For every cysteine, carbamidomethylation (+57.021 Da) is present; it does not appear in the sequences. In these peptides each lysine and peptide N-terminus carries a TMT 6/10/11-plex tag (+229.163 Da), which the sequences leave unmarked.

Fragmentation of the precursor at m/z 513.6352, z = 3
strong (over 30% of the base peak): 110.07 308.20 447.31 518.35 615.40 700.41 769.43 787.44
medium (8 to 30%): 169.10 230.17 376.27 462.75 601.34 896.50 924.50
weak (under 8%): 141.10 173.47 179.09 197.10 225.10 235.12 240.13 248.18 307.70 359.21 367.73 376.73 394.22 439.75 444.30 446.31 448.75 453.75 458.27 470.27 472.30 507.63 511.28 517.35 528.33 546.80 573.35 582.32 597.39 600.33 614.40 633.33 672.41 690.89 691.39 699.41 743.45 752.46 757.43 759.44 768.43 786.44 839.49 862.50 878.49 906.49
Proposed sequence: EIEVSHPAAK
Probability correct: 0.99
Error: -2.1 ppm
Bond coverage: 9 of 9
Protein match: T-complex protein 1 subunit gamma (CTHT_0002430, G0RZC0)
Measured neutral mass: 1537.884 Da
Annotation: 110.07 -> immonium H | 141.10 -> internal PA-CO | 169.10 -> internal PA | 197.10 -> internal SH-CO | 225.10 -> internal SH | 230.17 -> whole tag | 235.12 -> internal HP | 240.13 -> internal PAA | 308.20 -> y4++ | 359.21 -> b1 | 376.27 -> y1 | 376.73 -> y5++ | 444.30 -> a2 | 447.31 -> y2 | 453.75 -> b6-H2O++ | 462.75 -> b6++ | 472.30 -> b2 | 507.63 -> prec-H2O+++ | 511.28 -> b7++ | 518.35 -> y3 | 546.80 -> b8++ | 573.35 -> a3 | 582.32 -> b9++ | 597.39 -> y4-H2O | 601.34 -> b3 | 615.40 -> y4 | 672.41 -> a4 | 700.41 -> b4 | 752.46 -> y5 | 759.44 -> a5 | 769.43 -> b5-H2O | 787.44 -> b5 | 839.49 -> y6 | 896.50 -> a6 | 906.49 -> b6-H2O | 924.50 -> b6

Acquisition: Sample organism: Thermochaetoides thermophila. Recorded for this sample: strain: CGMCC 3.17990; material: mycelium; medium: CCM medium; time: 3 days growth; temperature: 30, 50 and 55 °C mixed in one TMT set; fraction: 13. Digested with trypsin. Note that the data were acquired on Q Exactive Plus with HCD fragmentation.